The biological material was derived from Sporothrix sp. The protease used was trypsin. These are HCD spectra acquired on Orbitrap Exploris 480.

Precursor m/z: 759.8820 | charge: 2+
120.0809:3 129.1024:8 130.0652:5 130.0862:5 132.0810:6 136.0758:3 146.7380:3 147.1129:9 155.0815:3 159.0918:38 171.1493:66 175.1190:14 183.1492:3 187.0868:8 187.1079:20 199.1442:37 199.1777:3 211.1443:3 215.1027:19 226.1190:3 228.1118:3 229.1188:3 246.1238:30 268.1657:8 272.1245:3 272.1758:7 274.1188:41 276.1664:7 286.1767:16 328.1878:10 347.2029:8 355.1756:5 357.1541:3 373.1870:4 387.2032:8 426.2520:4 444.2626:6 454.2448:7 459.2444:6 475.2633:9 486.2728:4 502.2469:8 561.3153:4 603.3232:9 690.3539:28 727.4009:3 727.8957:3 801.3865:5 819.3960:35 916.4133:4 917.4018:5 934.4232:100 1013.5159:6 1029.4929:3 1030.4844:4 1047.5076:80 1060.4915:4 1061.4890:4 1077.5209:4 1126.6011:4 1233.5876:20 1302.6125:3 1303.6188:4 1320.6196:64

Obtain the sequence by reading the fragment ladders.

Neutral precursor mass: 1517.749 Da, from m/z 759.8820 at charge 2+.

Stepping through the y ions from the C-terminus, beginning from water plus a proton (19.018):
y1 175.1190: +156.1012 = R
y2 276.1664: +101.0474 = T
y3 347.2029: +71.0365 = A
y4 475.2633: +128.0604 = Q
y5 603.3232: +128.0599 = Q
y6 690.3539: +87.0307 = S
y7 819.3960: +129.0421 = E
y8 934.4232: +115.0272 = D
y9 1047.5076: +113.0844 = L/I
y10 1233.5876: +186.0800 = W
y11 1320.6196: +87.0320 = S
The last y ion falls 198.14 short of MH+, which corresponds to a mass that would fit V + V

b ions, from the N-terminus, starting at a proton (1.007):
b2 199.1442: +198.1369 = a mass that would fit V + V
b3 286.1767: +87.0325 = S

Reading, N- to C-terminus: [198.1369]SWLDESQQATR (unresolved stretches are given as masses). Any L could be I.

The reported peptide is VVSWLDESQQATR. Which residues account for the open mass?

VV accounts for the 198.1369 gap (calc. 198.137).
The whole peptide comes to 1517.747 Da, against 1517.749 measured.

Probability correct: 0.99
Peak labels: 175.1190: y1+, 276.1664: y2+, 347.2029: y3+, 475.2633: y4+, 603.3232: y5+, 690.3539: y6+, 819.3960: y7+, 934.4232: y8+, 1047.5076: y9+, 1233.5876: y10+, 1320.6196: y11+, 199.1442: b2+, 286.1767: b3+, 801.3865: y7-H2O+, 916.4133: y8-H2O+, 917.4018: y8-NH3+, 1029.4929: y9-H2O+, 1030.4844: y9-NH3+, 1302.6125: y11-H2O+, 268.1657: b3-H2O+, 454.2448: b4-H2O+, 171.1493: a2+, 187.1079: internal-VS, 229.1188: internal-LD, 246.1238: internal-SW-CO, 274.1188: internal-SW, 355.1756: internal-VSW-H2O, 373.1870: internal-VSW, 387.2032: internal-SWL, 486.2728: internal-VSWL, 159.0918: W immonium, 1303.6188: y11-H2O+ 13C